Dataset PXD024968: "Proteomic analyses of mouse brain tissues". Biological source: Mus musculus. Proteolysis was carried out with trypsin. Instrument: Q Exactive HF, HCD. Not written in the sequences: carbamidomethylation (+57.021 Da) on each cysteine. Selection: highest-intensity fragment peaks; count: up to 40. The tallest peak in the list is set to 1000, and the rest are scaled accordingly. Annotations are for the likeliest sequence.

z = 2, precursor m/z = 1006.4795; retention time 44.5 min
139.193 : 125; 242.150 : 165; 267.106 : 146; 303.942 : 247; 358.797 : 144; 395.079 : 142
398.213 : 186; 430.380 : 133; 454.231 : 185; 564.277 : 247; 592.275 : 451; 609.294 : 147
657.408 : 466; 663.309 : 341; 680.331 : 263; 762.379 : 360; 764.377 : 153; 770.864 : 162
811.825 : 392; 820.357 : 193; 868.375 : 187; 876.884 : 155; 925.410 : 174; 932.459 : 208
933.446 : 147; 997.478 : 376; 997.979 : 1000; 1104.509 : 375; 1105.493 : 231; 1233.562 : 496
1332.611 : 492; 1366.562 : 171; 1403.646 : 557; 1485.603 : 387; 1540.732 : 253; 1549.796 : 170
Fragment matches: y5 = 657.408 | y7 = 932.459 | y9 = 1104.509 | y10 = 1233.562 | y11 = 1332.611 | y12 = 1403.646 | y13 = 1540.732 | y13++ = 770.864 | b2 = 242.150 | b5 = 609.294 | b6 = 680.331 | b14++ = 820.357 | b15++ = 876.884 | b16++ = 933.446 | b4-H2O = 454.231 | b5-NH3 = 592.275 | b6-NH3 = 663.309 | b7-NH3 = 762.379 | b13-NH3 = 1485.603 | b14-NH3++ = 811.825 | b15-NH3++ = 868.375 | parent-H2O++ = 997.478 | parent-NH3++ = 997.979 | int. EH = 267.106
Plausible peptides:
- QLTEHAVEGDCDFHILK - 0.99
Theoretical neutral mass: 2010.9469 Da; Precursor error: -1.2 ppm; Intensity explained: 79%; Bond coverage: 11 of 16; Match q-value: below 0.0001; Observed mass: 2010.944 Da; Residues the ladder does not order: Q1-L2, T3-E4, G9-D10, C11-D12, F13-H14